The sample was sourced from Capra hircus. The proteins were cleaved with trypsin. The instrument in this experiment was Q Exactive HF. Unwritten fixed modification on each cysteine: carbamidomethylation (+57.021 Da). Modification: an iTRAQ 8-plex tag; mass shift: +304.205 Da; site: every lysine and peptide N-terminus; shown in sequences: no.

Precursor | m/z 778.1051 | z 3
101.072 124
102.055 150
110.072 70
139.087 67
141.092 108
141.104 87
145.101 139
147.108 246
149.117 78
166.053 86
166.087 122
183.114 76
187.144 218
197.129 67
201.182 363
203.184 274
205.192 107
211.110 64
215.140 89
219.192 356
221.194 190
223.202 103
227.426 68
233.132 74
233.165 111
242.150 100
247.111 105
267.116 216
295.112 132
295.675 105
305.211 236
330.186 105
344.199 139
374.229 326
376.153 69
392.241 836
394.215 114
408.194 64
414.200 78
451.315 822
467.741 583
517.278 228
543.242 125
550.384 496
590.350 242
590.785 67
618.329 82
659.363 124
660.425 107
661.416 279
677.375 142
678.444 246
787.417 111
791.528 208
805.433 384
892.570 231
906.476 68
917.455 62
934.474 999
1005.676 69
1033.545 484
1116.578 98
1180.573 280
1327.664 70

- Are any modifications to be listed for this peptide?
  Affirmative: oxidation on M8.

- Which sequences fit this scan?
    SPTSQEVM[Oxidation]FLTIQVK (confident, 99%)

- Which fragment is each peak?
  934.474 is b6+, 392.241 is b1+, 451.315 is y1+, 550.384 is y2+, 1033.545 is b7+, 805.433 is b5+, 1180.573 is b8+, 661.416 is y3-NH3+, 678.444 is y3+, 590.350 is b3+, 305.211 is cleaved tag, 892.570 is y5+, 187.144 is internal LT-CO, 267.116 is internal M[Oxidation]F-CO, 791.528 is y4+, 102.055 is E immonium, 677.375 is b4+, 295.112 is internal M[Oxidation]F, 543.242 is internal PTSQE, 659.363 is b4-H2O+, 101.072 is Q immonium, 787.417 is b5-H2O+, 247.111 is internal VM[Oxidation], 242.150 is internal IQ, 1116.578 is b8-CH4SO+, 215.140 is internal LT, 414.200 is internal PTSQ, 1327.664 is b9+, 376.153 is internal EVM[Oxidation], 906.476 is a6+, 197.129 is internal LT-H2O, 408.194 is internal M[Oxidation]FL, 917.455 is b6-NH3+

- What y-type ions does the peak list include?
  y1, y2, y3, y4 and y5.

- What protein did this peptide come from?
  Alpha-2-macroglobulin (A2M, Q7SIH1, Bos taurus), residues 94 to 108 (other genes whose proteins hold it: 7).